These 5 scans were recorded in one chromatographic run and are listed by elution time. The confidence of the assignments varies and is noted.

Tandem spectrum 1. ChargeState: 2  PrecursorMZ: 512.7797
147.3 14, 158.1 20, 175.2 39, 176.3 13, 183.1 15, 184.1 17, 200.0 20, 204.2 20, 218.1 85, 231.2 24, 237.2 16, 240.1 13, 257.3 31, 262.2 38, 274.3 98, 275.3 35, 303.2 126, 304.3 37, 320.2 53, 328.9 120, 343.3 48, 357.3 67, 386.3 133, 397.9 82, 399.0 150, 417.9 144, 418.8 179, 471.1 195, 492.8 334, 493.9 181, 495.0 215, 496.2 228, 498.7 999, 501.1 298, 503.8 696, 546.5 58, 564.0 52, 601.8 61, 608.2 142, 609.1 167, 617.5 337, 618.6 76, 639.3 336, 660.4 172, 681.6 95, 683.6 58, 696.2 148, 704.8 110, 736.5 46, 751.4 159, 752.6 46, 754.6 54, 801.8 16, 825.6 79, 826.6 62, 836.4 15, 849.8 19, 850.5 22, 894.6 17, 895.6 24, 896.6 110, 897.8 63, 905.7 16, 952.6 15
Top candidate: KAADVHEVR (prob. 0.70)
Assigned peaks:
| m/z | ion |
|---|---|
| 503.8 | parent-H2O++ |
| 639.3 | y5 |
| 751.4 | b7 |
| 386.3 | b4 |
| 896.6 | y8 |
| 274.3 | y2 |
| 825.6 | y7 |
| 897.8 | y8 isotope |
| 754.6 | y6 |
| 320.2 | y5++ |
| 736.5 | y6-H2O |
| 175.2 | y1 |
| 257.3 | y2-NH3 |
| 850.5 | b8 |
| 158.1 | y1-NH3 |

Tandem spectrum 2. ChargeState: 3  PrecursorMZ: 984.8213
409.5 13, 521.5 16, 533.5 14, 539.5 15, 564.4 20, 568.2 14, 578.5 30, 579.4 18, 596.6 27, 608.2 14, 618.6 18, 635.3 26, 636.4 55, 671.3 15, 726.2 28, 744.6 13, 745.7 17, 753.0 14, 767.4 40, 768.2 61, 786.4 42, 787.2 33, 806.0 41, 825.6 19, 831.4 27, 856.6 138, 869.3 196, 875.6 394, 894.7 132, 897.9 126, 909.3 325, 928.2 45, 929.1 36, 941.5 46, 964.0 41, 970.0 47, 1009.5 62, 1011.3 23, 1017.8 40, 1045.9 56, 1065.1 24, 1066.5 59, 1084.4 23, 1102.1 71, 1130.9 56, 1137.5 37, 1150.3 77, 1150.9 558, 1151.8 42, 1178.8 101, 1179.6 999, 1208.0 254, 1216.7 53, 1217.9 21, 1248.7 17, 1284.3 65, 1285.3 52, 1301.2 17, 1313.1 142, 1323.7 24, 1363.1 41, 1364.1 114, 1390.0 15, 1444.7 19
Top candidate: not identified

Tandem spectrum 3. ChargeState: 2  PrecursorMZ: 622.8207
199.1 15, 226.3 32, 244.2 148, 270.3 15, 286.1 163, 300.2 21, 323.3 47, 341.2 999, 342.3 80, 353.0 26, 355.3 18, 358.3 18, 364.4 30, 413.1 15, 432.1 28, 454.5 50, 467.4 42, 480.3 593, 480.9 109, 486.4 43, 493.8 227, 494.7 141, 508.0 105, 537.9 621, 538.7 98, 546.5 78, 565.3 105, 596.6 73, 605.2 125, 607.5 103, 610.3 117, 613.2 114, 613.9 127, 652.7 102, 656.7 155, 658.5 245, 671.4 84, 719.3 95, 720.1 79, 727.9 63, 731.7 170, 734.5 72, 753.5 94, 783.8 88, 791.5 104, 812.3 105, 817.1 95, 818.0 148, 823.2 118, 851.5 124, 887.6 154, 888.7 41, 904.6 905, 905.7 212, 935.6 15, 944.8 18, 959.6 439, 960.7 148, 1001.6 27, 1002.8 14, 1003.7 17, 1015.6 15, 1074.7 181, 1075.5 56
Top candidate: GLDPYNMLPPK (prob. 0.95)
Assigned peaks:
| m/z | ion |
|---|---|
| 341.2 | y3 |
| 904.6 | b8 |
| 537.9 | y9++ |
| 480.3 | y8++ |
| 959.6 | y8 |
| 905.7 | b8 isotope |
| 1074.7 | y9 |
| 286.1 | b3 |
| 887.6 | b8-NH3 |
| 244.2 | y2 |
| 960.7 | y8 isotope |
| 613.9 | parent-H2O++ |
| 791.5 | b7 |
| 546.5 | b5 |
| 1075.5 | y9 isotope |
| 454.5 | y4 |
| 323.3 | y3-H2O |
| 888.7 | b8-NH3 isotope |
| 226.3 | y2-H2O |
| 432.1 | y7++ |
| 1001.6 | b9 |
| 1002.8 | b9 isotope |

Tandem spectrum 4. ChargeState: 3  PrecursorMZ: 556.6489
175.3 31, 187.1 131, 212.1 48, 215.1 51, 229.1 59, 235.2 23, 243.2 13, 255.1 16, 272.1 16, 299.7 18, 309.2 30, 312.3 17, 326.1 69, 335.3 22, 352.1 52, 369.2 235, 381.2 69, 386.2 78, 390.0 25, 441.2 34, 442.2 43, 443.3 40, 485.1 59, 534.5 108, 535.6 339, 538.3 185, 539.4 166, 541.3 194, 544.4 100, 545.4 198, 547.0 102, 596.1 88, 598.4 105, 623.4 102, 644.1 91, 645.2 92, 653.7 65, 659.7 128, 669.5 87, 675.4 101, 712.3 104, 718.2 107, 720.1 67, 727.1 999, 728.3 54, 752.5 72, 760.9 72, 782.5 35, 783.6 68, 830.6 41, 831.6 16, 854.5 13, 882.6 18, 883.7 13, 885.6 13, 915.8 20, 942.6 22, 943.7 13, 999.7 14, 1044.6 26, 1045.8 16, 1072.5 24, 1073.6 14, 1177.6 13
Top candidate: LTQVLNTHYVAPRR (prob. 0.50)
Assigned peaks:
| m/z | ion |
|---|---|
| 727.1 | y12++ |
| 535.6 | b9++ |
| 538.3 | b5-NH3 |
| 187.1 | a2 |
| 598.4 | y5 |
| 669.5 | b12++ or b6 |
| 752.5 | b7-H2O |
| 326.1 | b3-NH3 |
| 381.2 | y6++ |
| 215.1 | b2 |
| 442.2 | b4 |
| 175.3 | y1 |

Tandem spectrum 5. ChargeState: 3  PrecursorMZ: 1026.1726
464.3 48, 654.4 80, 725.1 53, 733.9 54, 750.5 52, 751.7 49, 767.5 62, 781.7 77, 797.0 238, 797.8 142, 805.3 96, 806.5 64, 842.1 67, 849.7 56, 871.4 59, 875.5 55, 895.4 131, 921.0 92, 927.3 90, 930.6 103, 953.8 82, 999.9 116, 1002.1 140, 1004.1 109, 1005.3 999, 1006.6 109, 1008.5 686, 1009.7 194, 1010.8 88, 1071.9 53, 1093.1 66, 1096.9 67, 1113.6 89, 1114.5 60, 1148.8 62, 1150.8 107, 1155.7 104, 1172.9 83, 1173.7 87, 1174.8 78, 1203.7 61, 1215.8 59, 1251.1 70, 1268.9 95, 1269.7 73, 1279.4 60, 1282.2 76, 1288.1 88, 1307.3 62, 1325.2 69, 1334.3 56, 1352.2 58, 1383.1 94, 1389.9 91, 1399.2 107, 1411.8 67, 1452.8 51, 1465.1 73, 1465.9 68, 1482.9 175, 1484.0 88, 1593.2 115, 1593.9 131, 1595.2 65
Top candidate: [-17.0265]-QDQEGLASAGSKLTIQEHMYHVPLSPEK (prob. 0.55)
Assigned peaks:
| m/z | ion |
|---|---|
| 797.0 | b16-H2O++ |
| 1482.9 | b15 |
| 1593.9 | b16-NH3 |
| 1155.7 | b12 |
| 1268.9 | y23++ or b13 |
| 1484.0 | b15 isotope |
| 654.4 | b6 |

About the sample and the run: The proteins were cleaved with trypsin. Fragment m/z values are accurate only to about 0.5.